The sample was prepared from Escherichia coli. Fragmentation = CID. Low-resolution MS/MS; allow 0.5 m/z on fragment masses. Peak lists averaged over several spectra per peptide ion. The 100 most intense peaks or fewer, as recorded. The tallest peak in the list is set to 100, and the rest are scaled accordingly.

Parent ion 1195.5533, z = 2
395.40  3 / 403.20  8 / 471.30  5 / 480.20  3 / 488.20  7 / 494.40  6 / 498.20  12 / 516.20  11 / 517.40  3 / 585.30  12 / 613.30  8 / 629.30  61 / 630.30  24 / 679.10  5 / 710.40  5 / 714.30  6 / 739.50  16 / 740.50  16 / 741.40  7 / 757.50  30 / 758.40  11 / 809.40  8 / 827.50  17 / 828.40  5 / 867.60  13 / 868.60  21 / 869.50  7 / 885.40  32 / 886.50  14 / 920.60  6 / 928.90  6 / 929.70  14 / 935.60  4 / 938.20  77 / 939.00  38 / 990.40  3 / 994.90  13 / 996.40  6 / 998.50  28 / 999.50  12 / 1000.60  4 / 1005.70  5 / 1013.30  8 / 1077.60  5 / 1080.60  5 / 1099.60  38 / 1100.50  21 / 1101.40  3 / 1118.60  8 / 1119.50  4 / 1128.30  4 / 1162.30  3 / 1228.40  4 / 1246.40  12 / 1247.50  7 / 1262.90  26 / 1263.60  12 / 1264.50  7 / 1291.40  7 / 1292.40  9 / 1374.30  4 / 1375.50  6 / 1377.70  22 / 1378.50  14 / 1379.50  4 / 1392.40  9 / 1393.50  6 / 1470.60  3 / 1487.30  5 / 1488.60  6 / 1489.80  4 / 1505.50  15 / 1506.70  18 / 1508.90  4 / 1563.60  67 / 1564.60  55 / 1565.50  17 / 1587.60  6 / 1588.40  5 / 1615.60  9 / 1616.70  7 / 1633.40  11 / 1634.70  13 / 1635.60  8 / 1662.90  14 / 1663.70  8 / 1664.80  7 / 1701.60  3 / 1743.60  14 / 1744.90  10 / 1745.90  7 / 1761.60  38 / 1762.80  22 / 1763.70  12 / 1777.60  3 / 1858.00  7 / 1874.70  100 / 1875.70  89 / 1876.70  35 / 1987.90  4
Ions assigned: 629.30 y5, 757.50 y6 +Q, 885.40 y7 +Q, 998.50 y8 +L, 1099.60 y9 +T, 1377.70 y11 +DY, 1506.70 y12 +E, 1563.60 y13 +G, 1662.90 y14 +V, 1874.70 y16 +PD, 938.20 y16 2+, 516.20 b5, 613.30 b6 +P, 827.50 b8 +DV, 1013.30 b10 +GE, 1128.30 b11 +D, 1291.40 b12 +Y, 1392.40 b13 +T, 1505.50 b14 +L, 1761.60 b16 +QQ, 498.20 b5-H2O, 710.40 b7-H2O, 809.40 b8-H2O, 1615.60 b15-H2O, 1743.60 b16-H2O, 488.20 a5, 585.30 a6, 1263.60 a12, 403.20 y3 or b4, 630.30 y5 isotope, 758.40 y6 isotope, 828.40 b8 isotope, 886.50 y7 isotope, 999.50 y8 isotope, 1100.50 y9 isotope, 1378.50 y11 isotope, 1393.50 b13 isotope, 1564.60 y13 isotope, 1875.70 y16 isotope
Peptide: TGDEIPDVGEDYTLQQPEDIR (confidence 99%)
Modifications: none; Elemental formula: C101H156N26O41; Calculated monoisotopic mass: 2389.0921 Da; Matched intensity: 64%; Species: Escherichia coli; Residues the ladder does not order: T1-I5, P17-R21